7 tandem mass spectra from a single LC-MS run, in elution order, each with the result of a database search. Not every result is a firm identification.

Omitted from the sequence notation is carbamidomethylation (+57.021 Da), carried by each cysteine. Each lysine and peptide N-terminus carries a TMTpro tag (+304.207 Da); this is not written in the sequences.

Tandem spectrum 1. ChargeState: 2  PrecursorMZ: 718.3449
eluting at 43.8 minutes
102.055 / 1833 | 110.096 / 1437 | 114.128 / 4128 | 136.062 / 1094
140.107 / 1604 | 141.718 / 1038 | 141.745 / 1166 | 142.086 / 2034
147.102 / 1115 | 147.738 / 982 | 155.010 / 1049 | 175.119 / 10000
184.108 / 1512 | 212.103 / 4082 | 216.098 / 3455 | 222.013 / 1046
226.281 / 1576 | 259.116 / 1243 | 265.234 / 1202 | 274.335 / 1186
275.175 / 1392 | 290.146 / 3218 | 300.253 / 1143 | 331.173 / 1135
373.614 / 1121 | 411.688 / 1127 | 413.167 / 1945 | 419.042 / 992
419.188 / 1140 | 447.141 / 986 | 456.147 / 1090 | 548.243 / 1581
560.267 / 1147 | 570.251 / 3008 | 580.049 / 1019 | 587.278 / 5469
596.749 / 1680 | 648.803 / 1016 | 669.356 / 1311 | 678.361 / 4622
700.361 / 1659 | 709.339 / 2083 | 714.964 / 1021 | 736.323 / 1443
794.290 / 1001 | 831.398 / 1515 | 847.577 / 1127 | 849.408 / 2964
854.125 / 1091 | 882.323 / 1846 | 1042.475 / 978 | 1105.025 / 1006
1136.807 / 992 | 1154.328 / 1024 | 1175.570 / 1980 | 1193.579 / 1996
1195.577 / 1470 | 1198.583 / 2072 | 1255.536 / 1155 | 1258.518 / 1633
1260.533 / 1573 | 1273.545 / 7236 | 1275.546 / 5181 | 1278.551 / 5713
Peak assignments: 175.119 is y1 | 290.146 is y2 | 419.188 is y3 | 587.278 is y5 | 700.361 is y6 | 548.243 is b1 | 736.323 is b3 | 849.408 is b4 | 570.251 is y5-NH3 | 831.398 is b4-H2O | 669.356 is prec-H3PO4 2+ | 709.339 is prec-H2O 2+ | 413.167 is PAED internal | 102.055 is E immonium
Peptide matches:
1. Y[+79.9663]STLPAEDR | 0.99
Intensity explained: 30%
Source protein: Anoctamin-1 (ANO1, Q5XXA6)
Position in protein: 7-15

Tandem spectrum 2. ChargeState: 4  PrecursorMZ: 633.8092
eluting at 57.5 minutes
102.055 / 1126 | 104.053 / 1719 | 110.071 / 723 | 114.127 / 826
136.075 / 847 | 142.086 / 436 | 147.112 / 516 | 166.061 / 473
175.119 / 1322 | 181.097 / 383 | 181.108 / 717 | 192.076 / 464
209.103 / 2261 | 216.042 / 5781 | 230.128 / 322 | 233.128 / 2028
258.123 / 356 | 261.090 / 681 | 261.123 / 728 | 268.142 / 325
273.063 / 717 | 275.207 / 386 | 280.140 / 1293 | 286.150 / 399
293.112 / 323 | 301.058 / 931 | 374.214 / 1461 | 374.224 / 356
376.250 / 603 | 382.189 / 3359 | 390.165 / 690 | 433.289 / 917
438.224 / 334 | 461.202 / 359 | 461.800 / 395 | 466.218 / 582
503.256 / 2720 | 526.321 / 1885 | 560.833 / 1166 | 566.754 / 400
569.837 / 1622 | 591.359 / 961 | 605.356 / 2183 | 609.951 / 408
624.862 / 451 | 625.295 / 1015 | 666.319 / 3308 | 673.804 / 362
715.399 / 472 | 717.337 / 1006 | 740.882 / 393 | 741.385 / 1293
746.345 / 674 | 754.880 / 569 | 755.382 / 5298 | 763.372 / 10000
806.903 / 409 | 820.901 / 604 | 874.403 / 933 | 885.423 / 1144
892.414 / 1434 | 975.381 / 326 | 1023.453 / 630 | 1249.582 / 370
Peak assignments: 175.119 is y1 | 374.214 is y3 | 503.256 is y4 | 666.319 is y5 | 763.372 is y6 | 382.189 is y6 2+ | 892.414 is y7 | 1023.453 is y8 | 376.250 is b1 | 433.289 is b3 2+ | 461.800 is b4 2+ | 526.321 is b5 2+ | 569.837 is b6 2+ | 605.356 is b7 2+ | 755.382 is b9 2+ | 820.901 is b10 2+ | 885.423 is b11 2+ | 286.150 is y2-NH3 | 746.345 is y6-NH3 | 874.403 is y7-H2O | 560.833 is b6-H2O 2+ | 624.862 is b8-H2O 2+ | 233.128 is PY-CO internal | 261.090 is ME internal | 261.123 is PY internal | 273.063 is GY[+79.9663]-CO internal | 293.112 is YE internal | 301.058 is GY[+79.9663] internal | 390.165 is EPY internal | 461.202 is PYEA internal | 102.055 is E immonium | 104.053 is M immonium | 136.075 is Y immonium | 216.042 is Y(ph) immonium
Peptide matches:
1. AGKGESAGY[+79.9663]MEPYEAQR | 0.95
Intensity explained: 76%
Source protein: SH2 domain-containing adapter protein B (SHB, Q15464)
Position in protein: 260-276

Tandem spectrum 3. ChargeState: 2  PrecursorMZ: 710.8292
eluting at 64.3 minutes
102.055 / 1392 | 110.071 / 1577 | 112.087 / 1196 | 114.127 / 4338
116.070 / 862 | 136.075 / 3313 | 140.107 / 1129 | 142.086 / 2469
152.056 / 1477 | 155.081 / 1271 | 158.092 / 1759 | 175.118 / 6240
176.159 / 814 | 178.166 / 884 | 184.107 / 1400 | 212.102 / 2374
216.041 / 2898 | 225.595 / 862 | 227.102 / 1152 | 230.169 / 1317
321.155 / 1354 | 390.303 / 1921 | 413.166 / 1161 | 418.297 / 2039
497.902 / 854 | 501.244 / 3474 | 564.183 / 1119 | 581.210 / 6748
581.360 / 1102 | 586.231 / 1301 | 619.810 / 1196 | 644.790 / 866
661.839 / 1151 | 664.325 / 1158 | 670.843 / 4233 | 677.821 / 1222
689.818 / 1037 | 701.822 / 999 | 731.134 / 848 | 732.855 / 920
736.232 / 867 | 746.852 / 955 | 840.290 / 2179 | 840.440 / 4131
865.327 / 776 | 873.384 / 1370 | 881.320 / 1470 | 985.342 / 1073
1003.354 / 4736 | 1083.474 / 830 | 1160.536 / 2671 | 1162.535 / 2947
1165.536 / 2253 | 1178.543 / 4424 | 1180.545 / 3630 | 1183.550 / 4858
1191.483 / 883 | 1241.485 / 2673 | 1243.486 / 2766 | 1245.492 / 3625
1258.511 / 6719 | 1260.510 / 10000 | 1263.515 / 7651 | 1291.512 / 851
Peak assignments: 175.118 is y1 | 581.210 is y3 | 840.290 is y6 | 1003.354 is y7 | 418.297 is b1 | 581.360 is b2 | 840.440 is b5 | 1083.474 is b6 | 158.092 is y1-NH3 | 321.155 is y2-NH3 | 564.183 is y3-NH3 | 736.232 is y5-NH3 | 985.342 is y7-H2O | 390.303 is a1 | 661.839 is prec-H3PO4 2+ | 701.822 is prec-H2O 2+ | 112.087 is R-NH3 immonium | 136.075 is Y immonium | 216.041 is Y(ph) immonium
Peptide matches:
1. IYSGDY[+79.9663]YR | 0.90
Intensity explained: 31%

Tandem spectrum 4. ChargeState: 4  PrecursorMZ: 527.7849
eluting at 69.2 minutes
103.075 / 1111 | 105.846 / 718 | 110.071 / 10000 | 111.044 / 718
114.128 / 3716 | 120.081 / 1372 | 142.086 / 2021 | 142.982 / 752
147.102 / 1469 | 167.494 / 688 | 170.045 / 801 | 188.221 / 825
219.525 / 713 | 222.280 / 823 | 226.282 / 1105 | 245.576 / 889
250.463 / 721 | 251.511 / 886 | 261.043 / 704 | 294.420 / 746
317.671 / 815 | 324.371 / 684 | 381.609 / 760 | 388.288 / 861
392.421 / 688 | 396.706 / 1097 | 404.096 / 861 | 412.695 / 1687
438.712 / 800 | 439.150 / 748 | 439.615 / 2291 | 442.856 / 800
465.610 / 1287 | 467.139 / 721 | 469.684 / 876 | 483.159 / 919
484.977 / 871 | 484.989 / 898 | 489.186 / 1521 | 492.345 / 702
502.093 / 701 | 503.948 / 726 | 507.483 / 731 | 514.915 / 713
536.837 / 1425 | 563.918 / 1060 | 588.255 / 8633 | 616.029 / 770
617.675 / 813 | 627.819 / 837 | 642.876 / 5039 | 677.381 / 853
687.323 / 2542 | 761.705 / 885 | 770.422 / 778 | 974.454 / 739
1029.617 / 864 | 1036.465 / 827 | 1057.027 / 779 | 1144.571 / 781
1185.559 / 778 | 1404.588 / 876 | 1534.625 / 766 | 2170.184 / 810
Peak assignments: 489.186 is y3 | 588.255 is y4 | 687.323 is y5 | 412.695 is y6 2+ | 1036.465 is y8 | 536.837 is b4 2+ | 642.876 is b6 2+ | 110.071 is H immonium | 120.081 is F immonium
Peptide matches:
1. KSFTPDHVVY[+79.9663]AR | 0.90
Intensity explained: 39%
Source protein: Caveolae-associated protein 1 (CAVIN1, Q6NZI2)
Position in protein: 299-310

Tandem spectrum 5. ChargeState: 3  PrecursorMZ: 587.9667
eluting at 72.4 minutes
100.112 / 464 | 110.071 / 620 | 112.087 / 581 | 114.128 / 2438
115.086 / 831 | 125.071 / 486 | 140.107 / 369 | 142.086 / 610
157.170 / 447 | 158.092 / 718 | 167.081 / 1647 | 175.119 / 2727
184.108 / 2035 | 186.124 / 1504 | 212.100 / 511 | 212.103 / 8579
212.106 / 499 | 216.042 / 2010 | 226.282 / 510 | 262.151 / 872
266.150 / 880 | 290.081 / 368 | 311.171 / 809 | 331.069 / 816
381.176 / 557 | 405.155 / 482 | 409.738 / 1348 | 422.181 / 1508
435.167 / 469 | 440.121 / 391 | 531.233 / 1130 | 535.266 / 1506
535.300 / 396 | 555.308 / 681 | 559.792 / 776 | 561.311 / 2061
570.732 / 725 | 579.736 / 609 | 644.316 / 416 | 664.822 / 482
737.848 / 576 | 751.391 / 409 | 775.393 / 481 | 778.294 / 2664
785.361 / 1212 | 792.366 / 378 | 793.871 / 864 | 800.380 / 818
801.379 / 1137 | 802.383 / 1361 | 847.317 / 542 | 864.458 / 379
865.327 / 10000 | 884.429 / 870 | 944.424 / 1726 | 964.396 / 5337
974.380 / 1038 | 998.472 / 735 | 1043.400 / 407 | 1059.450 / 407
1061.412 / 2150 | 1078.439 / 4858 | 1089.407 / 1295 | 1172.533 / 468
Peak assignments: 175.119 is y1 | 531.233 is y3 | 644.316 is y4 | 944.424 is y7 | 1059.450 is y8 | 1172.533 is y9 | 664.822 is y10 2+ | 409.738 is b4 2+ | 559.792 is b7 2+ | 737.848 is b9 2+ | 158.092 is y1-NH3 | 555.308 is prec-H3PO4 3+ | 112.087 is R-NH3 immonium | 216.042 is Y(ph) immonium
Peptide matches:
1. ERLDGENIY[+79.9663]IR | 0.90
Intensity explained: 17%
Source protein: Protein 4.1 (EPB41, P11171)
Position in protein: 652-662

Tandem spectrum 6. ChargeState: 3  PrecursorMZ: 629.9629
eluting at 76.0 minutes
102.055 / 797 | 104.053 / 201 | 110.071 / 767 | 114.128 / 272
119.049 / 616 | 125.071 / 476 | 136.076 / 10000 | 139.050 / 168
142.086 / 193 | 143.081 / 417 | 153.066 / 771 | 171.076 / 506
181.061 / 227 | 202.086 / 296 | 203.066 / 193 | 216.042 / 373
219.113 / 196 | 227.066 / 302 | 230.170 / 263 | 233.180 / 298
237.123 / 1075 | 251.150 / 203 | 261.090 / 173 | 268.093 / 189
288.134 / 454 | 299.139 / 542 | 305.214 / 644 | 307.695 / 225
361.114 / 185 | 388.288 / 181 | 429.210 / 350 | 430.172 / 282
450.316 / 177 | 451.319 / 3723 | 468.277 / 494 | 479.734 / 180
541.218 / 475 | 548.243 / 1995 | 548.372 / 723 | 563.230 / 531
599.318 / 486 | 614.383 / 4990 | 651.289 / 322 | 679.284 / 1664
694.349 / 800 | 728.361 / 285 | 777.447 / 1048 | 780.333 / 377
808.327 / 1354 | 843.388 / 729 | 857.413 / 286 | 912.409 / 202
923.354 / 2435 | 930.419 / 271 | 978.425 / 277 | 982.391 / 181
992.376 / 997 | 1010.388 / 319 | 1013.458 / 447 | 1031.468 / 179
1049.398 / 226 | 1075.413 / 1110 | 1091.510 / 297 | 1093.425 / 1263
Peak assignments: 451.319 is y1 | 614.383 is y2 | 307.695 is y2 2+ | 777.447 is y3 | 548.243 is b1 | 679.284 is b2 | 808.327 is b3 | 923.354 is b4 | 1010.388 is b5 | 992.376 is b5-H2O | 1093.425 is b6-H2O | 651.289 is a2 | 780.333 is a3 | 982.391 is a5 | 203.066 is DS internal | 261.090 is ME internal | 102.055 is E immonium | 104.053 is M immonium | 136.076 is Y immonium | 216.042 is Y(ph) immonium | 305.214 is intact tag
Peptide matches:
1. Y[+79.9663]MEDSTYYK | 0.70
2. YMEDSTY[+79.9663]YK | 0.25
Source protein: Focal adhesion kinase 1 (PTK2, Q05397)
Position in protein: 570-578

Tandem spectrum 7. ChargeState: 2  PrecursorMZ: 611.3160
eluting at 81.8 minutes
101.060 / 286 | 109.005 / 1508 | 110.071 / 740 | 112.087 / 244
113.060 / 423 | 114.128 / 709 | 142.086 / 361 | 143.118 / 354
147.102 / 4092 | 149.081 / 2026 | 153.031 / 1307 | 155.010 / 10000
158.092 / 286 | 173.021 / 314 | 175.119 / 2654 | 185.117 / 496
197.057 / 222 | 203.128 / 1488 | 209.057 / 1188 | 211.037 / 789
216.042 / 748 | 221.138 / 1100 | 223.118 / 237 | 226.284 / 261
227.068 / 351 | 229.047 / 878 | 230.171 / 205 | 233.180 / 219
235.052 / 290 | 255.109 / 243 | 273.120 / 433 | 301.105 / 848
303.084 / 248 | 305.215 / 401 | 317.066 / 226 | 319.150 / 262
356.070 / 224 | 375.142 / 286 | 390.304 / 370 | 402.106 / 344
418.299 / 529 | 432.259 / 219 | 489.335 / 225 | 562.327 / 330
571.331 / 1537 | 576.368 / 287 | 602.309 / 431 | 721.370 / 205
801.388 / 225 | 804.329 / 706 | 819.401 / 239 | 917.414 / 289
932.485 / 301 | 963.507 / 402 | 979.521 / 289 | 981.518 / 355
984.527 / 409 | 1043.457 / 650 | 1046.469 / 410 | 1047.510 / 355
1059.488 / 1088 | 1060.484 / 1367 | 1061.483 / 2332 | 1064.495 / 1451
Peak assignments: 175.119 is y1 | 804.329 is y6 | 418.299 is b1 | 489.335 is b2 | 576.368 is b3 | 819.401 is b4 | 932.485 is b5 | 1047.510 is b6 | 158.092 is y1-NH3 | 273.120 is y2-NH3 | 801.388 is b4-H2O | 390.304 is a1 | 562.327 is prec-H3PO4 2+ | 602.309 is prec-H2O 2+ | 112.087 is R-NH3 immonium | 216.042 is Y(ph) immonium | 305.215 is intact tag
Peptide matches:
1. LASY[+79.9663]LDR | 0.90
Intensity explained: 17%
Source protein: Keratin, type I cytoskeletal 18 (KRT18, P05783)
Position in protein: 91-97

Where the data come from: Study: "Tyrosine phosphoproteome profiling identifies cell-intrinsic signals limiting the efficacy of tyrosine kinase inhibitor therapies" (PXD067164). The sample analysed here came from Homo sapiens. Recorded for this sample: material: cultured cancer cells; medium: RPMI-1640 with 10% FBS; extract: phosphotyrosine peptide immunoprecipitation then Fe-NTA enrichment. Cleavage enzyme: trypsin. Instrument = Orbitrap Exploris 480; fragmentation = HCD.